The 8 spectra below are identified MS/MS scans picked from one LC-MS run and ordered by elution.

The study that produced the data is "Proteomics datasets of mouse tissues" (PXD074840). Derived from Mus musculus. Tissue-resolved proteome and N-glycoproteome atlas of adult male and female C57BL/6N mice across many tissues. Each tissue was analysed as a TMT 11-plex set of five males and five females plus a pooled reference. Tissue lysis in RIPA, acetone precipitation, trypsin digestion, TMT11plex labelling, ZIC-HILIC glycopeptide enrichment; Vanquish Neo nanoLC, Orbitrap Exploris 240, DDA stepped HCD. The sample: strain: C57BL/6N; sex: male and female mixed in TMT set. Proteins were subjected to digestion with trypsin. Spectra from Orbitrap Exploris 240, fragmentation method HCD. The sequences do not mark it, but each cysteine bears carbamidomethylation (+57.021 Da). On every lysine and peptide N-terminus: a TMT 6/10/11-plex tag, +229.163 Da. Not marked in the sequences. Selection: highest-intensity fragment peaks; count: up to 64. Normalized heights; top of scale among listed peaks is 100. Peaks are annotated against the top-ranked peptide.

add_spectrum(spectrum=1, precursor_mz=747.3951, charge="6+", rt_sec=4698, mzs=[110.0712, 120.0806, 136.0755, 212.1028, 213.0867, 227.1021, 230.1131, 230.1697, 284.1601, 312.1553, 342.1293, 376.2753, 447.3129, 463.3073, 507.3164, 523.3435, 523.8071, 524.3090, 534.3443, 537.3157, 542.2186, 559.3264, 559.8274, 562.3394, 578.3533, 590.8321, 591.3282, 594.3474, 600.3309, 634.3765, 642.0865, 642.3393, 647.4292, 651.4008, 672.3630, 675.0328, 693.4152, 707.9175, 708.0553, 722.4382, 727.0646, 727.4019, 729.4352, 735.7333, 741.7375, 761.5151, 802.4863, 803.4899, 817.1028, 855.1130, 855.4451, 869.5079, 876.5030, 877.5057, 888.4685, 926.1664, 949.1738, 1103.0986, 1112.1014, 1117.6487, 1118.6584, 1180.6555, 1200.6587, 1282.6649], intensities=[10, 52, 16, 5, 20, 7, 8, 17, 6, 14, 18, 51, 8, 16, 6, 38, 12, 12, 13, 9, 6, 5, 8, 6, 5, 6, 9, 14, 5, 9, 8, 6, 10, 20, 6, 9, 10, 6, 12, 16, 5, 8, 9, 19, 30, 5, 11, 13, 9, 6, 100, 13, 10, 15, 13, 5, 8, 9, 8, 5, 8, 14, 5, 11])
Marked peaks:
- b18+++, 855.45
- immonium F, 120.08
- y1, 376.28
- y2, 523.34
- b15+++, 741.74
- y3, 651.40
- internal PD, 213.09
- internal PED, 342.13
- cleaved tag, 230.17
- immonium Y, 136.08
- y4, 722.44
- internal PDV, 312.16
- y8, 1180.66
- y5, 869.51
- b19+++, 888.47
- b9+++, 524.31
- b14+++, 708.06
- b18++, 1282.66
- immonium H, 110.07
- y3-NH3, 634.38
- b15-H2O++, 1103.10
- b5++, 537.32
- b17+++, 817.10
- b13+++, 675.03
- y8++ isotope, 591.33
- internal SAA, 230.11
- b15++, 1112.10
- internal PE, 227.10
- y8++, 590.83
- y9++, 672.36
- b8++, 707.92
- internal SAA-H2O, 212.10
- b20+++, 926.17
Candidate sequences: {"ELEKDLIDRHGEEVTPEDVLSAAMYPDVFAQFK": "99%"}
Probable second peptide in the scan: LISGEFIGALAMSEPNAGSDVVSMK, 4+, precursor 746.15. Ions: y2 507.32, y3 594.35, y4 693.42, b5 729.44, b6 876.50, b9 1117.65

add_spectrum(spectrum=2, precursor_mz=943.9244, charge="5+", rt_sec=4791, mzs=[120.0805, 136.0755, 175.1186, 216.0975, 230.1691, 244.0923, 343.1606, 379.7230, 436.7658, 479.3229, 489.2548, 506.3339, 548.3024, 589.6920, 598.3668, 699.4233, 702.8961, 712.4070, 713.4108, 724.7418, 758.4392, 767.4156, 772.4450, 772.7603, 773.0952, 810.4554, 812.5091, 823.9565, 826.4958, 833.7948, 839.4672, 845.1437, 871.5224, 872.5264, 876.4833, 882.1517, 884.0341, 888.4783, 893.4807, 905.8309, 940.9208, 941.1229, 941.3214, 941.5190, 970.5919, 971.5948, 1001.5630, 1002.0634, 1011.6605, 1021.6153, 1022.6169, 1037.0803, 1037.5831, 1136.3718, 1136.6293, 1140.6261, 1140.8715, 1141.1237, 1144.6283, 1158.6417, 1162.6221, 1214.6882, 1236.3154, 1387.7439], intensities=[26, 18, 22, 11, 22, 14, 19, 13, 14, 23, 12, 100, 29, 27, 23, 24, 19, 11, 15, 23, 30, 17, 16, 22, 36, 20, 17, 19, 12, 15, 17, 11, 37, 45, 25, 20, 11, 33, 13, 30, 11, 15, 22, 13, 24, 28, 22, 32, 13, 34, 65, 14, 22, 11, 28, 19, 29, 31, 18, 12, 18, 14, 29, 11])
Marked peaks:
- y13++, 888.48
- y15++ isotope, 1002.06
- immonium F, 120.08
- y6++, 479.32
- y1, 175.12
- cleaved tag, 230.17
- y15++, 1001.56
- y16++ isotope, 1037.58
- y12++, 823.96
- y10++, 702.90
- y18++, 1144.63
- y11++, 767.42
- y16++, 1037.08
- b16++, 1214.69
- y10-NH3, 1387.74
Candidate sequences: {"IVKPNGEKPDEFESGISQALLELEMNSDLKAQLR": "90%"}

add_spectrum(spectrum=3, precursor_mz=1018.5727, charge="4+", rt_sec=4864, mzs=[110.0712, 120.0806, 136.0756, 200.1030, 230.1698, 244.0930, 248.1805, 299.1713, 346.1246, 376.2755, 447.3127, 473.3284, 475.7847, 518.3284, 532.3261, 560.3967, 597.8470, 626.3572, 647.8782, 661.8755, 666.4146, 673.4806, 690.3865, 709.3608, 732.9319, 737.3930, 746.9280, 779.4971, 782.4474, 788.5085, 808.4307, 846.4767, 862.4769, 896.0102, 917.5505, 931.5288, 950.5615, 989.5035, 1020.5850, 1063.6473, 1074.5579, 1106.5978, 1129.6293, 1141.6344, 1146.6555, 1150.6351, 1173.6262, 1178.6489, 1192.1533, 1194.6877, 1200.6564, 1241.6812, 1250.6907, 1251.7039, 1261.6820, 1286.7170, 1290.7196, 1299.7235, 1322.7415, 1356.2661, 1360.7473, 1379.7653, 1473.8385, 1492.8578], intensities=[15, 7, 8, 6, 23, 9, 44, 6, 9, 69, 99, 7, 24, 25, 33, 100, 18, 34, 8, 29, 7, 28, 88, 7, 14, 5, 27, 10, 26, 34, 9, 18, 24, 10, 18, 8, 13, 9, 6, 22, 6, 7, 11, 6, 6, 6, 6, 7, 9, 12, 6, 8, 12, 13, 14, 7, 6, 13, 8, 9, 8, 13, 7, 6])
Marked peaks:
- y3, 560.40
- y2, 447.31
- b13++, 690.39
- y1, 376.28
- b11++, 626.36
- y5, 788.51
- b9++, 532.33
- b12++, 661.88
- y4, 673.48
- b14++, 746.93
- b15++, 782.45
- b8++, 475.78
- cleaved tag, 230.17
- b9, 1063.65
- b10++, 597.85
- y6, 917.55
- b16++, 846.48
- immonium H, 110.07
- y9, 1261.68
- b11, 1251.70
- b13, 1379.77
- b26++, 1299.72
- b8, 950.56
- b10, 1194.69
- y8-NH3, 1129.63
- b5, 779.50
- b17++, 896.01
- internal TED, 346.12
- b27++, 1356.27
- internal DQ, 244.09
- y10, 1360.75
- b18++, 931.53
- b25-NH3++, 1241.68
- b12, 1322.74
- b4, 666.41
- y11, 1473.84
- internal AQV, 299.17
- internal AQ, 200.10
- b26-H2O++, 1290.72
- b14, 1492.86
- y8, 1146.66
- b24++, 1200.66
Candidate sequences: {"HVTVIGGGLMGAGIAQVAAATGHTVVLVDQTEDILAK": "99%"}

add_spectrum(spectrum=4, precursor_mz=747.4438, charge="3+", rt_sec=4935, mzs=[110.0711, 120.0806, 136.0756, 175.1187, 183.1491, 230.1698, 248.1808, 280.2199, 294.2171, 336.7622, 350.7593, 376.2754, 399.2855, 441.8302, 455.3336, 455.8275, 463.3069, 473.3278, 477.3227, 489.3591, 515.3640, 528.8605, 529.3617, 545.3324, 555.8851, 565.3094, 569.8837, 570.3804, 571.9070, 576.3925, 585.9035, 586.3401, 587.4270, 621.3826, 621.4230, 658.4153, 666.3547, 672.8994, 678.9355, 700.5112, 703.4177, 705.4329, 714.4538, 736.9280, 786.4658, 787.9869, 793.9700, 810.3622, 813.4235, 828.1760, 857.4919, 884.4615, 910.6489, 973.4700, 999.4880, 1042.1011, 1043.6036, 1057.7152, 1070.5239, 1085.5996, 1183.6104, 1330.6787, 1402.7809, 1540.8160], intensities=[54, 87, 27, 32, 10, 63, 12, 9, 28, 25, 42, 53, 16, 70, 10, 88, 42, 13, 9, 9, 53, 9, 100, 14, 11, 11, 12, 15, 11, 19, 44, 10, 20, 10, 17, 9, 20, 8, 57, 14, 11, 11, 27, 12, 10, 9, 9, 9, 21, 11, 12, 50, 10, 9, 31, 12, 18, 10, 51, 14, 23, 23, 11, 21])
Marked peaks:
- b5++, 529.36
- b4++, 455.83
- immonium F, 120.08
- cleaved tag, 230.17
- b8++, 678.94
- y10, 1070.52
- y8, 884.46
- b6++, 585.90
- b2++, 350.76
- y1, 175.12
- y9, 999.49
- b1++, 294.22
- b9++, 714.45
- y12, 1330.68
- y11, 1183.61
- y7, 813.42
- y14, 1540.82
- b1, 587.43
- y6, 666.35
- b7++, 621.42
- b3++, 399.29
- b2, 700.51
- y5, 565.31
- b4, 910.65
- b5, 1057.72
- b10++, 787.99
Candidate sequences: {"KLPIFIADAFTATAFR": "99%"}
Probable second peptide in the scan: LGADVTAVEFLGHVGGIGIDMEISK, 4+, precursor 747.41. Ions: y1 376.28, y2 463.31, y3 576.39, b4 586.34, y4 705.43, b7 857.49, b9 1085.60, b12 1402.78

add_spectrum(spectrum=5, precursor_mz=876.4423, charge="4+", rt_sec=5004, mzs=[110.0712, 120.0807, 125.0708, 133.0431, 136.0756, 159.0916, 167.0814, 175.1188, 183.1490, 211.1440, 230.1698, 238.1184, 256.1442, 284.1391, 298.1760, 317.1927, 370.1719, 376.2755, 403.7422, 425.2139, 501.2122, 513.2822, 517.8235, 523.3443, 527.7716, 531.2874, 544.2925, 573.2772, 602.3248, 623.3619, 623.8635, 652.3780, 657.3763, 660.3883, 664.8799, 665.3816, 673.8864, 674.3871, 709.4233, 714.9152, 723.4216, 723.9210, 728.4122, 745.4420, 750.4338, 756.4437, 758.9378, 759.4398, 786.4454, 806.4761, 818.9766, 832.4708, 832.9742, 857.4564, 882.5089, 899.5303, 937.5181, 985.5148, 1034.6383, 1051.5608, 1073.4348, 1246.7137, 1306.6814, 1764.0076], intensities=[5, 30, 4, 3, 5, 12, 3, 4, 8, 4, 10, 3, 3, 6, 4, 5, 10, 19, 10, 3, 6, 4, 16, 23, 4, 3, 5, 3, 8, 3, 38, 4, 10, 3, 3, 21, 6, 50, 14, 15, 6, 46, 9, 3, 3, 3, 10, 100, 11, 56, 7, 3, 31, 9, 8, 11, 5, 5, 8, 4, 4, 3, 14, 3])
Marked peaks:
- y8, 786.45
- y9, 899.53
- cleaved tag, 230.17
- b4, 657.38
- b5, 728.41
- b6, 857.46
- y9-NH3, 882.51
- y6, 602.32
- b7, 985.51
- y3, 317.19
- b3, 544.29
- y5-H2O, 513.28
- y1, 175.12
- y5, 531.29
- immonium C(cam), 133.04
Candidate sequences: {"DQALAEQCLSALTQCAASGDGNILALAVDAAR": "90%"}

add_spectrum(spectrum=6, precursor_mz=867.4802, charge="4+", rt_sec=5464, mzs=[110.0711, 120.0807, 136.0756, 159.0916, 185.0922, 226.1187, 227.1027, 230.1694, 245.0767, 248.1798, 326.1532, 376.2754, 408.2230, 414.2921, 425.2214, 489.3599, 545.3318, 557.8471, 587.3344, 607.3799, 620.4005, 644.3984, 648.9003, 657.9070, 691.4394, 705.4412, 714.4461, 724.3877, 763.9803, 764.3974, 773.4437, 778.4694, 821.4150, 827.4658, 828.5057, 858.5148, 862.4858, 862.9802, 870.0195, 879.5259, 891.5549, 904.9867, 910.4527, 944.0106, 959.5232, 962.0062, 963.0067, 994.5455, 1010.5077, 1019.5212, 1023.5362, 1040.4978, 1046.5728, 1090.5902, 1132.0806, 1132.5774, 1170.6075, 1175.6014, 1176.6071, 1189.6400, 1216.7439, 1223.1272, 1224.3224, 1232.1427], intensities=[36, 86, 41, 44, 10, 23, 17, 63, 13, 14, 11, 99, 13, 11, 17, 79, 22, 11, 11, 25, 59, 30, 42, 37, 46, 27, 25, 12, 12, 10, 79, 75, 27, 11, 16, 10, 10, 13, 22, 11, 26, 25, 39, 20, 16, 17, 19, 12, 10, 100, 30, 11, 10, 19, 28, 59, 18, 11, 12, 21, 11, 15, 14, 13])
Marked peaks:
- b13++, 1019.52
- y1, 376.28
- immonium F, 120.08
- b5, 773.44
- y2, 489.36
- y5, 778.47
- cleaved tag, 230.17
- y3, 620.40
- b15++ isotope, 1132.58
- y4, 691.44
- immonium W, 159.09
- y10-H2O++, 657.91
- b4, 644.40
- b15++, 1132.08
- y6, 891.55
- b11++, 904.99
- internal PQ, 226.12
- b3, 545.33
- b12++, 962.01
- b6, 959.52
- b17-H2O++, 1223.13
- precursor-H2O++++, 862.98
- internal DE, 245.08
- b17++, 1232.14
- b8 isotope, 1176.61
- b8, 1175.60
- b2, 414.29
- internal KND, 587.33
- b13-H2O++, 1010.51
Candidate sequences: {"ALMVEWTDEFKNDPQLSLISAMIK": "99%"}

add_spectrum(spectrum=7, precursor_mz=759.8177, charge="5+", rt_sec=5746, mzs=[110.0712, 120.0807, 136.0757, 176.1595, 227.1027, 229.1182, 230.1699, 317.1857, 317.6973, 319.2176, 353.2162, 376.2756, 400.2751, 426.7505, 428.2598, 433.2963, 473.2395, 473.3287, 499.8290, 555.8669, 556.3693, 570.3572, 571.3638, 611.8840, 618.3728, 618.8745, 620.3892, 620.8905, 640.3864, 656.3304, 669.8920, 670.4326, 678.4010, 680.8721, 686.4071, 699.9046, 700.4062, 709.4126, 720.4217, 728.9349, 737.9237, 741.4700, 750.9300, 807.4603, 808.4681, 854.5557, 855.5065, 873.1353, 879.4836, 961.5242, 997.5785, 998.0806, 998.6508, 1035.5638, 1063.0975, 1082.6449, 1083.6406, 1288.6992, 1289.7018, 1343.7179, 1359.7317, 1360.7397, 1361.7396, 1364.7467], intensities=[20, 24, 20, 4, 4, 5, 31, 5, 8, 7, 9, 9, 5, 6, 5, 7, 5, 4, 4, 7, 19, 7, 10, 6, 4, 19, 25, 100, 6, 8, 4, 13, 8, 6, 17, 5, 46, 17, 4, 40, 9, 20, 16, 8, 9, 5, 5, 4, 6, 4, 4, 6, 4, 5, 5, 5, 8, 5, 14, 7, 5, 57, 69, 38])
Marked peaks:
- cleaved tag, 230.17
- immonium F, 120.08
- immonium H, 110.07
- y1, 376.28
- b5++, 353.22
- b4++, 317.70
- y15++ isotope, 998.08
- b6++, 426.75
- y16++, 1063.10
- b2, 400.28
- y15++, 997.58
Candidate sequences: {"GIPHAFVLDFSQEMATIVAEWINNRPPRK": "90%"}

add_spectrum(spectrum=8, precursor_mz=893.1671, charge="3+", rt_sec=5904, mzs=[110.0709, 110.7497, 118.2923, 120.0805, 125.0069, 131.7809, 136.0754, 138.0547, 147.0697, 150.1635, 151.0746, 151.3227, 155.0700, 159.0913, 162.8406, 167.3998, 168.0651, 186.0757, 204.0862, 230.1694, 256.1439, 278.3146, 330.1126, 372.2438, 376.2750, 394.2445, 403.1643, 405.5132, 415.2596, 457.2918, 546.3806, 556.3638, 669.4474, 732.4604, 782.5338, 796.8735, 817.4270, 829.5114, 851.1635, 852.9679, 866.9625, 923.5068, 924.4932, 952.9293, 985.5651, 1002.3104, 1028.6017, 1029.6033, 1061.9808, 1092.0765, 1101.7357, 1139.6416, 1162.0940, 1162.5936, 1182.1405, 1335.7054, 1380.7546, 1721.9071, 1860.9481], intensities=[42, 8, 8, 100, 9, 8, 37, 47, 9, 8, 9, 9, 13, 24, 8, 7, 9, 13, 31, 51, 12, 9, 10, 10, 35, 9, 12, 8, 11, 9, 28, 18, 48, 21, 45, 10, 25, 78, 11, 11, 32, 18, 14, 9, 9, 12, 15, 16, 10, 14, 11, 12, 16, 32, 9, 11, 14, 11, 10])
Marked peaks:
- immonium F, 120.08
- y5, 829.51
- cleaved tag, 230.17
- b5, 669.45
- b6, 782.53
- y1, 376.28
- y3, 546.38
- immonium W, 159.09
- y4, 732.46
- b4, 556.36
- b8 isotope, 1029.60
- b8, 1028.60
- internal CEL, 403.16
- y5++, 415.26
- b2, 372.24
Candidate sequences: {"AAIALLMDTFGCELLPWGIK": "90%"}